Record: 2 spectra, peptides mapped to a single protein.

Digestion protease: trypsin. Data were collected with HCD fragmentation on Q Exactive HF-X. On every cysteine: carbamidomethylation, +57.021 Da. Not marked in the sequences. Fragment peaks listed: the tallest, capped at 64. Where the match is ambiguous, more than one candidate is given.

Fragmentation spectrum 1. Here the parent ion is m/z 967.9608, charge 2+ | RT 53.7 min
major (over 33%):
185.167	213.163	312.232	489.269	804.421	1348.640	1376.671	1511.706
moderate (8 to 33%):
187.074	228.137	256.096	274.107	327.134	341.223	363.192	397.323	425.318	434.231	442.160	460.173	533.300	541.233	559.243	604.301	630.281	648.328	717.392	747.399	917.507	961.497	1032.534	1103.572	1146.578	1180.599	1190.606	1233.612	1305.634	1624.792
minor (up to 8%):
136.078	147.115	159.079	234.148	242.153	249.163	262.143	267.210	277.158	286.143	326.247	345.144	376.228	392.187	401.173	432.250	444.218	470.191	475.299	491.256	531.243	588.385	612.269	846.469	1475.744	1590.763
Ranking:
1. DASADVADSAADVVDVATDK, probability 99%
Marked peaks: 1376.671 -> y14; 1032.534 -> y10; 460.173 -> b5; 274.107 -> b3; 1305.634 -> y13; 434.231 -> y4; 559.243 -> b6; 1190.606 -> y12; 648.328 -> y6; 327.134 -> b4-H2O; 256.096 -> b3-H2O; 541.233 -> b6-H2O; 1103.572 -> y11; 442.160 -> b5-H2O; 961.497 -> y9; 747.399 -> y7; 533.300 -> y5; 630.281 -> b7; 363.192 -> y3; 187.074 -> b2; 345.144 -> b4; 1475.744 -> y15; 846.469 -> y8; 286.143 -> ADV internal; 159.079 -> a2; 1590.763 -> y16; 147.115 -> y1; 401.173 -> DVAD internal; 612.269 -> b7-H2O; 262.143 -> y2
Probably mixed in: LVVLYDSNDISLDGPTSK (2+, m/z 968.51): 213.163 -> b2; 234.148 -> y2; 312.232 -> b3; 425.318 -> b4; 432.250 -> y4; 588.385 -> b5; 604.301 -> y6; 717.392 -> y7; 804.421 -> y8; 917.507 -> y9; 1146.578 -> y11; 1233.612 -> y12; 1348.640 -> y13; 1511.706 -> y14; 1624.792 -> y15

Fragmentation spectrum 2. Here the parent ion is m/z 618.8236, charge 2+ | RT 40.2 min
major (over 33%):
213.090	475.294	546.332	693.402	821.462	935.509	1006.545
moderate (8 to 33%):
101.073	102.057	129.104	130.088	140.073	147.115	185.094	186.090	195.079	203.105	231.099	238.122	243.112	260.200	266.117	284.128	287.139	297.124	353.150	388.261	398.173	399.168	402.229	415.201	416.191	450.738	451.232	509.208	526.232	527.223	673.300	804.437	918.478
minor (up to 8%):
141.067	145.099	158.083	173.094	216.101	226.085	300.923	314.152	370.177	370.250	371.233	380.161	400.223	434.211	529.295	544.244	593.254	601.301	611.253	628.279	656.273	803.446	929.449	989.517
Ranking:
1. ETANQFASQLK, probability 99%
Marked peaks: 693.402 -> y6; 546.332 -> y5; 475.294 -> y4; 1006.545 -> y9; 213.090 -> b2-H2O; 935.509 -> y8; 821.462 -> y7; 147.115 -> y1; 260.200 -> y2; 526.232 -> b5-H2O; 804.437 -> y7-NH3; 186.090 -> AN internal; 398.173 -> b4-H2O; 284.128 -> b3-H2O; 203.105 -> a2; 231.099 -> b2; 243.112 -> NQ internal; 129.104 -> y1-H2O; 388.261 -> y3; 130.088 -> y1-NH3; 673.300 -> b6-H2O; 415.201 -> TANQ internal; 918.478 -> y8-NH3; 102.057 -> a1; 287.139 -> TAN internal; 101.073 -> imm(Q); 402.229 -> y7-H2O++; 216.101 -> SQ internal; 371.233 -> y3-NH3; 370.250 -> y3-H2O; 989.517 -> y9-NH3; 314.152 -> ANQ internal; 803.446 -> y7-H2O; 434.211 -> QFAS internal; 400.223 -> ASQL internal; 544.244 -> b5; 173.094 -> TA internal; 145.099 -> TA-CO internal

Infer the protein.
YtxH domain-containing protein (RAK27_06805, A0AAW9K207, Carnobacterium maltaromaticum).

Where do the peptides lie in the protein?
ETANQFASQLK (79-89), DASADVADSAADVVDVATDK (108-127).

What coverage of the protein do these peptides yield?
Sequence coverage is 18% (31 of 177 residues).